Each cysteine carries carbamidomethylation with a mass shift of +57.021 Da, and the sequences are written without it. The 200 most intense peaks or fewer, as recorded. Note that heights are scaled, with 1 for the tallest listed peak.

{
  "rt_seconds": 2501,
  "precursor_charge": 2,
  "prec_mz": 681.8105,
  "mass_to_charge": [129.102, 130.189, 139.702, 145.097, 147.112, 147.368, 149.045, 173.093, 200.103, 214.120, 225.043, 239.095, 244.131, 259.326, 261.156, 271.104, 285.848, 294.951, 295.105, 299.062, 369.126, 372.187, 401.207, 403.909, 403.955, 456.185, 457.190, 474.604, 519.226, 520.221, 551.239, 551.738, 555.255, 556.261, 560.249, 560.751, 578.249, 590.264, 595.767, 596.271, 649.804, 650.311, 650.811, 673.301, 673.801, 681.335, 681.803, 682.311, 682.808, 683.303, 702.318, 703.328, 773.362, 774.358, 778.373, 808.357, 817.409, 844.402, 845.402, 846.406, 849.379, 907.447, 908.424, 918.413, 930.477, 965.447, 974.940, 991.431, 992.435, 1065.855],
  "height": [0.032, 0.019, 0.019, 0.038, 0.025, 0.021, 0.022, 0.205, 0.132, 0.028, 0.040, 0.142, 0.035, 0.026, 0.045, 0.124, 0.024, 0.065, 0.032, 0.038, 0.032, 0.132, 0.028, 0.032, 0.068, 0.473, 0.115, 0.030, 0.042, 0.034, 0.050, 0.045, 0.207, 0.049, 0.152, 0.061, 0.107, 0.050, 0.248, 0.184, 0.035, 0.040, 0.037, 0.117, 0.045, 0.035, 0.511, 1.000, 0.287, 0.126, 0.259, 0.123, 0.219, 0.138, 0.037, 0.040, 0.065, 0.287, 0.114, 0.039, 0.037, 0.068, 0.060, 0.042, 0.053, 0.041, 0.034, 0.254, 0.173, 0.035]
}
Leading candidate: TAAQM[Oxidation]AAFVGQHD
P(correct): 0.99
Molecular formula: C57H87N17O20S
Precursor mass error: +2.2 ppm
Intensity explained: 52%
Source protein: Ankyrin repeat and MYND domain-containing protein 2 (ANKMY2, Q8IV38)
Species: Homo sapiens
Neutral mass: 1361.606 Da
Annotation: 271.104: y2, 456.185: y4, 555.255: y5, 702.318: y6, 773.362: y7, 844.402: y8, 991.431: y9, 560.249: y10^2, 595.767: y11^2, 173.093: b2, 244.131: b3, 372.187: b4, 519.226: b5, 590.264: b6, 808.357: b8, 907.447: b9, 551.239: y10-H2O^2, 145.097: a2, 673.301: precursor-NH3^2, 200.103: int AQ, 457.190: y4 iso1, 551.738: y10-H2O^2 iso1, 556.261: y5 iso1, 560.751: y10^2 iso1, 596.271: y11^2 iso1, 673.801: precursor-NH3^2 iso1, 845.402: y8 iso1, 846.406: y8 iso2, 992.435: y9 iso1

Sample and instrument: The material is from Homo sapiens. For these spectra the fragmentation method was HCD.